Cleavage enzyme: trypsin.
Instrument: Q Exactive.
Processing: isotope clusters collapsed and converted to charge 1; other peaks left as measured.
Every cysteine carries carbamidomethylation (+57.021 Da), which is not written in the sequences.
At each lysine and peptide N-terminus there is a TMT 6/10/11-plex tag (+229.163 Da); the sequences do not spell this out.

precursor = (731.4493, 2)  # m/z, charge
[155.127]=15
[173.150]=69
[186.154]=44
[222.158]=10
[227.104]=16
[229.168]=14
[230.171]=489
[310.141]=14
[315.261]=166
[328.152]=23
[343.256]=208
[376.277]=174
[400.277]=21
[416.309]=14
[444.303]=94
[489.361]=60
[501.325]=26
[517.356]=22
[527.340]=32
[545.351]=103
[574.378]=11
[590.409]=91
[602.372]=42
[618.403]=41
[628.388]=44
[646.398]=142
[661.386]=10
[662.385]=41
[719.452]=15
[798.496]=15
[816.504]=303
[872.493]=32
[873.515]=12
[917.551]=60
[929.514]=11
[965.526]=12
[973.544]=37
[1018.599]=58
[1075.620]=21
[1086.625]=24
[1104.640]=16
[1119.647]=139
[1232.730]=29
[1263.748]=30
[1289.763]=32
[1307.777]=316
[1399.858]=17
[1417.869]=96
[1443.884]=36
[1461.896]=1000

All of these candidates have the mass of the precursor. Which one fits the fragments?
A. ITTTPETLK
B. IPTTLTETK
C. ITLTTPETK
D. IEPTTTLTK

It's A: ITTTPETLK. How many b and y ions match? 15 for A, 4 for B, 6 for C and 6 for D.

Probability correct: 99%
What each peak is:
1461.896	precursor
230.171	intact tag
816.504	y5
343.256	b1
376.277	y1
315.261	a1
646.398	b4
1119.647	y8
545.351	b3
444.303	b2
590.409	y3
917.551	y6
489.361	y2
1018.599	y7
628.388	b4-H2O
618.403	a4
973.544	b7
527.340	b3-H2O
872.493	b6
1086.625	b8
328.152	int. TPE
517.356	a3
227.104	int. PE
719.452	y4
798.496	y5-H2O
416.309	a2
310.141	int. TPE-H2O